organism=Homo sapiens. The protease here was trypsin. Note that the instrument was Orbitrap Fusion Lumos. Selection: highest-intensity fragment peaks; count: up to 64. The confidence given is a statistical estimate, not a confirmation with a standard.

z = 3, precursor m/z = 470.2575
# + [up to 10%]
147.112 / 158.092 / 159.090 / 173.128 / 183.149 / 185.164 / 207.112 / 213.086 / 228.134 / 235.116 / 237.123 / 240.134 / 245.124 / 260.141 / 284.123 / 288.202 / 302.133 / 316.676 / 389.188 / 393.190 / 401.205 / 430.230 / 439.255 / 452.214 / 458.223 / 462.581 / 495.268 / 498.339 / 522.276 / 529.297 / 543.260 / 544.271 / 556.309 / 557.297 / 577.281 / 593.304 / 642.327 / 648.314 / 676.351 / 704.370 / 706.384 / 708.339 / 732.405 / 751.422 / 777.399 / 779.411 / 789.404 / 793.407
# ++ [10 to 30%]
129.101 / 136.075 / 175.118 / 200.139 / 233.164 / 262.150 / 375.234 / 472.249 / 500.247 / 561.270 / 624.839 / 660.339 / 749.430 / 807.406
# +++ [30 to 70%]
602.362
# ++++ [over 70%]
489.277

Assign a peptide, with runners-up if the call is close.
* MKETAVFINISR - 99%

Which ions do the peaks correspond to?
175.118 (y1+), 262.150 (y2+), 375.234 (y3+), 489.277 (y4+), 602.362 (y5+), 749.430 (y6+), 260.141 (b2+), 389.188 (b3+), 561.270 (b5+), 660.339 (b6+), 807.406 (b7+), 158.092 (y1-NH3+), 245.124 (y2-NH3+), 472.249 (y4-NH3+), 732.405 (y6-NH3+), 543.260 (b5-H2O+), 642.327 (b6-H2O+), 779.411 (a7+), 200.139 (internal IN-CO), 228.134 (internal IN), 284.123 (internal ETA-H2O), 302.133 (internal ETA), 401.205 (internal ETAV), 430.230 (internal KETA)